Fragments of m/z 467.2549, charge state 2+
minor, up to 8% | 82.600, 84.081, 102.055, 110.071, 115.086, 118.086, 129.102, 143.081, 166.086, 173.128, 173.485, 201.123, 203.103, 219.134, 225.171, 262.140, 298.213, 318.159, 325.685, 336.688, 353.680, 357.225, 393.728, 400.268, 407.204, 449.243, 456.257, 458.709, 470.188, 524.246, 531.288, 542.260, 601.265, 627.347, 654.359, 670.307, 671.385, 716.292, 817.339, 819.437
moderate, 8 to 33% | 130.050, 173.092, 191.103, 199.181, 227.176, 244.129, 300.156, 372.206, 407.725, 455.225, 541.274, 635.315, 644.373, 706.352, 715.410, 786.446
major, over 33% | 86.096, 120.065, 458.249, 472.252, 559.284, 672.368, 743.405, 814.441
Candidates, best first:
  RLSDSIAAT: 0.99
Modified residues: none; Calculated mass: 932.4927 Da; Mass error: +2.7 ppm; Bond coverage: 6 of 8; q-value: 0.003; Protein's organism: Homo sapiens; Measured neutral mass: 932.495 Da
Annotated peaks:
  86.096 imm(L/I)
  102.055 y1-H2O
  115.086 internal AA-CO
  120.065 y1
  143.081 internal AA
  173.092 y2-H2O
  173.128 internal LS-CO
  191.103 y2
  201.123 internal LS
  244.129 y3-H2O
  262.140 y3
  336.688 b6(2+)
  357.225 b3
  372.206 b7(2+)
  407.725 b8(2+)
  455.225 b4-NH3
  458.249 parent-H2O(2+)
  472.252 b4
  531.288 a5
  541.274 b5-H2O
  542.260 b5-NH3
  559.284 b5
  644.373 a6
  654.359 b6-H2O
  672.368 b6
  715.410 a7
  743.405 b7
  786.446 a8
  814.441 b8

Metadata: Source organism: Homo sapiens. The sample: run type: fraction series; strain: SK-N-MC expressing HLA-A*02:01; material: cells; health: Ewing sarcoma; treatment: interferon gamma; dose: 100 IU/mL; time: 24 h; extract: HLA class I peptides (bb7.2 immunoprecipitation); fraction: 1. The peptides were measured without protease digestion. Measured on Orbitrap Fusion (HCD).